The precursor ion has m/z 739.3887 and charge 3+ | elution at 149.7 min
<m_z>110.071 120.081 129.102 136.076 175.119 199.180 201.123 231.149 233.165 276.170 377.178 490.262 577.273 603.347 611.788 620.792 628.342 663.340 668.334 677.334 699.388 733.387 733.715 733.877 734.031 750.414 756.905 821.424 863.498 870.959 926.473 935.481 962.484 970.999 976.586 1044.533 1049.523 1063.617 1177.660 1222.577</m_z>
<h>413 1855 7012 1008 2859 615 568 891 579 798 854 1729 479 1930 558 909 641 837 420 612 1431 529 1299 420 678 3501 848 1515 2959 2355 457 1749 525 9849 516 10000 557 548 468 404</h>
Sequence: KFAEVEDVVNSILFLLSDR and a sodium ion in place of a proton (+21.982 Da), position not fixed by the fragments (90%)
From protein: Carbonyl reductase [NADPH] 2 (Cbr2, P08074)
Peaks accounted for: imm F 120.08, y1 175.12, internal-SI 201.12, b2 276.17, y3 377.18, y4 490.26, b10^2+ 577.27, y5 603.35, b11-18^2+ 611.79, b11^2+ 620.79, b12-18^2+ 668.33, b12^2+ 677.33, prec-18^3+ 733.39, prec-17^3+ 733.72, b13^2+ 733.88, y6 750.41, y13^2+ 756.91, y14^2+ 821.42, y7 863.50, y15^2+ 870.96, y16-18^2+ 926.47, y16^2+ 935.48, y17-17^2+ 962.48, y17^2+ 971.00, y8 976.59, y18^2+ 1044.53, y9 1063.62, y10 1177.66, b11-18 1222.58

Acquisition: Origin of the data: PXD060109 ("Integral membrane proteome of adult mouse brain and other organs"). The sample material stems from Mus musculus. The sample: genotype: wild type; material: lung; extract: integral membrane fraction (carbonate-extracted); time: adult. The enzyme used for digestion was trypsin.